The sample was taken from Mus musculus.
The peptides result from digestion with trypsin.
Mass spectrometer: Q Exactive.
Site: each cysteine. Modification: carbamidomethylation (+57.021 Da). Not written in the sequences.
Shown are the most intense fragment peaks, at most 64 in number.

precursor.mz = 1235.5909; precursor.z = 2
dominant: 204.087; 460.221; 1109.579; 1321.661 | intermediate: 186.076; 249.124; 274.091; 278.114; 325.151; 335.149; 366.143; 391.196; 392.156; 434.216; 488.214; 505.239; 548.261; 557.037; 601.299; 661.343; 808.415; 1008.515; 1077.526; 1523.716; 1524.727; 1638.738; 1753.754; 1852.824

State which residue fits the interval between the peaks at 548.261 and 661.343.
The difference is 113.082, which corresponds to leucine or isoleucine (L/I), residue mass 113.084.

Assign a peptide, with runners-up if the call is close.
1. LNGGYLVDDSDPDTSLFINVCR | 99%

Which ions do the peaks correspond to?
- y11+, 1321.661
- y9+, 1109.579
- y4+, 548.261
- y16+, 1852.824
- y15+, 1753.754
- b5-NH3+, 488.214
- y5+, 661.343
- y6+, 808.415
- internal NGGY, 392.156
- internal GGY, 278.114
- y8+, 1008.515
- y13+ isotope, 1524.727
- y14+, 1638.738
- y13+, 1523.716
- b6-NH3+, 601.299
- internal GGYL, 391.196
- b5+, 505.239
- b4-NH3+, 325.151
- y3+, 434.216
- y2+, 335.149

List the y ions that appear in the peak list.
y2, y3, y4, y5, y6, y8, y9, y11, y13, y14, y15 and y16.

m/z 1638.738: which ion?
m/z 1638.738 is due to y14+, that is, the last 14 residues (DSDPDTSLFINVCR), charge 1+.

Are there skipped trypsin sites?
No.

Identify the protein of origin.
Cation-independent mannose-6-phosphate receptor (Igf2r, Q07113), residues 187 to 208.